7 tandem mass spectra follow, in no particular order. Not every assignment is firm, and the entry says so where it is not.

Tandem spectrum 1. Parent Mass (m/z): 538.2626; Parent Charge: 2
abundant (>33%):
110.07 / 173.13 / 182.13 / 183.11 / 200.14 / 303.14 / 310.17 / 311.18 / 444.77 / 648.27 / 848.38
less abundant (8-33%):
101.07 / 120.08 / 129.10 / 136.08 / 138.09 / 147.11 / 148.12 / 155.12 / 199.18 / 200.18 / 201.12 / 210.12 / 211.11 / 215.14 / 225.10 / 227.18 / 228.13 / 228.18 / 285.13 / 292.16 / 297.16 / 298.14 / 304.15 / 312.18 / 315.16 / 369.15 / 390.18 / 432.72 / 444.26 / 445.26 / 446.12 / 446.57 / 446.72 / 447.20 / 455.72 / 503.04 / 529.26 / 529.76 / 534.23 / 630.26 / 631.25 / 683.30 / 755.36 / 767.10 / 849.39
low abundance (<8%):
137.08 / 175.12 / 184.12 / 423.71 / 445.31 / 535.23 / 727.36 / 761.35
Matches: none found

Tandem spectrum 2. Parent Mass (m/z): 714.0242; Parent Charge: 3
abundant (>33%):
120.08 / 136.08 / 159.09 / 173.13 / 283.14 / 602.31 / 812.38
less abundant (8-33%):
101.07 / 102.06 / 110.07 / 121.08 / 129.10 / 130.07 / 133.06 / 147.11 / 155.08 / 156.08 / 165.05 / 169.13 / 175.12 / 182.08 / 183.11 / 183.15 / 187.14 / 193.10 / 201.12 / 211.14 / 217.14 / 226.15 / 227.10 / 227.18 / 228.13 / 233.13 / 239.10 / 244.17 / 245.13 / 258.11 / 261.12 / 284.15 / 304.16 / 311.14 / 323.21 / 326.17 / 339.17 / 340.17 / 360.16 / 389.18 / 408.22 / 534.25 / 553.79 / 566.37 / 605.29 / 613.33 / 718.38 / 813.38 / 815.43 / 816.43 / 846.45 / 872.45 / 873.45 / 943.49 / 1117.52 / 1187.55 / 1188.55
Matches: no reliable match

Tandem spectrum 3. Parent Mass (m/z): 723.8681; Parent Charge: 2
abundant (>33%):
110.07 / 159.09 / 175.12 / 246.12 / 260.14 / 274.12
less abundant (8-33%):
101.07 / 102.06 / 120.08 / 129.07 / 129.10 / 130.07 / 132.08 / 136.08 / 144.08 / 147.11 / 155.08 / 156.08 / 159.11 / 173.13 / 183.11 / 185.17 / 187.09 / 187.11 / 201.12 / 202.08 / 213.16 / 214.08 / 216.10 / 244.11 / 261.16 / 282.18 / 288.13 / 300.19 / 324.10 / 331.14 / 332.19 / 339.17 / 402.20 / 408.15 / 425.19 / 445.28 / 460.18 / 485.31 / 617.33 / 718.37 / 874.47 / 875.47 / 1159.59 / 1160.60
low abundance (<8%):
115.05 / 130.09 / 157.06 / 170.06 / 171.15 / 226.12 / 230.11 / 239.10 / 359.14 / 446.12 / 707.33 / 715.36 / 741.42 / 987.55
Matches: no reliable match

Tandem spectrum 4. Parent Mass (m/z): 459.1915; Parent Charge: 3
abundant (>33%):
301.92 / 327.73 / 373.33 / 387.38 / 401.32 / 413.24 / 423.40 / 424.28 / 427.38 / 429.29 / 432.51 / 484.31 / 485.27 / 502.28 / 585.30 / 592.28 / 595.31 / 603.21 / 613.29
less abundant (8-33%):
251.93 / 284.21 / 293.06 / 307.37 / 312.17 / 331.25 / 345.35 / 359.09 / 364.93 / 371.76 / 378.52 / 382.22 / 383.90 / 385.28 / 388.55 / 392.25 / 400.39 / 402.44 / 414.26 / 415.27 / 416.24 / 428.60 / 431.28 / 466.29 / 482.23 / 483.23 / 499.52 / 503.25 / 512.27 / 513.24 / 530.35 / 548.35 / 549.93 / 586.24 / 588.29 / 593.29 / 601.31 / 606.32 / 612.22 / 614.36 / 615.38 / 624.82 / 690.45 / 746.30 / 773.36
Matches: unknown

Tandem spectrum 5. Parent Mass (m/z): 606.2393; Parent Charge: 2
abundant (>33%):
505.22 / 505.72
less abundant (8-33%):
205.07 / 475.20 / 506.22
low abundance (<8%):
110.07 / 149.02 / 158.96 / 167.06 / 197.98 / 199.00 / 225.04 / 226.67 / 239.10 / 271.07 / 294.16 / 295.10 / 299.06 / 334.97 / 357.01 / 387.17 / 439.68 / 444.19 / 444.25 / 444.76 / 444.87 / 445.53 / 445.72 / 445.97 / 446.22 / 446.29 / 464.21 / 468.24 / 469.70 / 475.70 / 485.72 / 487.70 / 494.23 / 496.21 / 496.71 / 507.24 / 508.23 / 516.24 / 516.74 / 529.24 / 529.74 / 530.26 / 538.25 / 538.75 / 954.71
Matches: no reliable match

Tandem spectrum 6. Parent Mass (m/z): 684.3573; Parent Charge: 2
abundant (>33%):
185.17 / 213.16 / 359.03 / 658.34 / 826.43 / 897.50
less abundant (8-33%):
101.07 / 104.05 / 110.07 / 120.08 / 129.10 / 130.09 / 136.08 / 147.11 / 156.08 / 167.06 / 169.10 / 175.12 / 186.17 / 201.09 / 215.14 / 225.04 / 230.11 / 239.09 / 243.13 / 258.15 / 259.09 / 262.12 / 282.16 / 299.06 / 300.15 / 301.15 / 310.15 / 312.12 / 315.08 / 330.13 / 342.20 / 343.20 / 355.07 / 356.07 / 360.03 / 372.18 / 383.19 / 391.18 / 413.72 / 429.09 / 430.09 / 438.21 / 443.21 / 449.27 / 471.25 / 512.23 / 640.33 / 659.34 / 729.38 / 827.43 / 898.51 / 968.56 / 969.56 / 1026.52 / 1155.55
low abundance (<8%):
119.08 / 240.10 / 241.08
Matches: unassigned

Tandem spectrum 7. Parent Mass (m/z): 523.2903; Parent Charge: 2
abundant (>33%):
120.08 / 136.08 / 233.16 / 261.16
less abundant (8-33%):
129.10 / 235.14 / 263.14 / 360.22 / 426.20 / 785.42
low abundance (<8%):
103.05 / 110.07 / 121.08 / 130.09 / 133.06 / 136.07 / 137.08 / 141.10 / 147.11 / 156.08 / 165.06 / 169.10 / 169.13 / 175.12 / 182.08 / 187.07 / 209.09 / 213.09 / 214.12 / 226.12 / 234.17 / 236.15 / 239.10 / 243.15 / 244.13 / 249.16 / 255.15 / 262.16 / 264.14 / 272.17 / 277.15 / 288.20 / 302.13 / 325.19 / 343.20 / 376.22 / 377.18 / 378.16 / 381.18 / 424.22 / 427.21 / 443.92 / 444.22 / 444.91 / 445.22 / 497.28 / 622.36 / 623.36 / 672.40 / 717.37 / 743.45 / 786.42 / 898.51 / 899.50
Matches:
1. LLLT(ph)FAASK isolated at M+2	98%
Residues the ladder does not order: L1-S8
Identified fragments: {"120.08": "imm F", "129.10": "y1-H2O", "147.11": "y1", "360.22": "y7-H3PO4++"}

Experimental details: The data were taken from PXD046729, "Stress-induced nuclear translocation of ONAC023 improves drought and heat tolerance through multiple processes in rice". The biological material was derived from Oryza sativa. Spectra were acquired on LTQ Orbitrap Velos. MS2 resolution: low (0.5 m/z tolerance).